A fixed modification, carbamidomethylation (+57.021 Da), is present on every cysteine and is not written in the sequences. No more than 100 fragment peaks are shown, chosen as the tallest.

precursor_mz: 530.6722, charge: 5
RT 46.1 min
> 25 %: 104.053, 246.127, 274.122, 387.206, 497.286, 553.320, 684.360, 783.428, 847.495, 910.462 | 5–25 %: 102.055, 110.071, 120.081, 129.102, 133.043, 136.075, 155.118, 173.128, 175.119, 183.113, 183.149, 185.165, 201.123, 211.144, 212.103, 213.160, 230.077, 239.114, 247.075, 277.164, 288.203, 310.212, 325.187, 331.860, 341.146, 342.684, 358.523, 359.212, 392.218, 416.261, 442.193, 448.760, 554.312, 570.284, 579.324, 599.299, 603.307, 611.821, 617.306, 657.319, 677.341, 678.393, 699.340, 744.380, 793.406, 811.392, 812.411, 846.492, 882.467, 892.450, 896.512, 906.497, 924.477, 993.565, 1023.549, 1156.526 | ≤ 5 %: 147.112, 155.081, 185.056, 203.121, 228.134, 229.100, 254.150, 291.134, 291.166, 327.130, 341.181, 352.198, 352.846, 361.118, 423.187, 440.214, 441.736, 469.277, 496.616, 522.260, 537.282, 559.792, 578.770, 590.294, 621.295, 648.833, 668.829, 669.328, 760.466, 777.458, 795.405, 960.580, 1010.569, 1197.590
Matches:
1) CIIPNETKSPGVMDNPLVMHQLR [99%]
PTMs: only the fixed ones
Formula: C113H189N33O34S3
Monoisotopic mass: 2648.3237 Da
Precursor mass error: +0.4 ppm
Explained intensity: 70%
From protein: Myosin-7 (MYH7, P12883)
Residues: 672-694
Organism: Homo sapiens
Residues the ladder does not order: C1-I2, P4-S9, P10-G11
Labelled peaks:
  102.06 Imm-E
  104.05 Imm-M
  110.07 Imm-H
  133.04 a1
  155.08 int PG
  175.12 y1
  183.15 int IP-CO
  185.17 int LV-CO
  211.14 int IP
  212.10 int PN
  213.16 int LV
  230.08 int DN
  246.13 a2
  247.08 int MD
  254.15 int PGV
  274.12 b2
  277.16 y4^2+
  288.20 y2
  310.21 int PLV
  325.19 int IPN
  327.13 int DNP
  331.86 y8^3+
  341.15 int PNE
  341.18 int SPGV
  342.68 y5^2+
  359.21 a3
  361.12 int MDN
  387.21 b3
  392.22 y6^2+
  416.26 y3
  440.21 int DNPL
  442.19 int PNET
  448.76 y7^2+
  497.29 y8^2+
  522.26 b9^2+
  553.32 y4
  554.31 y9^2+
  570.28 int PNETK
  590.29 b11-H2O^2+
  599.30 b11^2+
  603.31 y10-NH3^2+
  611.82 y10^2+
  648.83 b12^2+
  657.32 int PNETKS
  668.83 y11-NH3^2+
  669.33 y11-NH3^2+ 13C
  677.34 y11^2+
  684.36 y5
  783.43 y6
  795.41 y14-NH3^2+
  896.51 y7
  993.57 y8
  1197.59 b11

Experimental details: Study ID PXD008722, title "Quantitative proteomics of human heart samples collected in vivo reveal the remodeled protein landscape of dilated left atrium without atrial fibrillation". Derived from Homo sapiens. Cleavage enzyme: trypsin. The peptide ions were fragmented by HCD; the mass spectrometer was Q Exactive.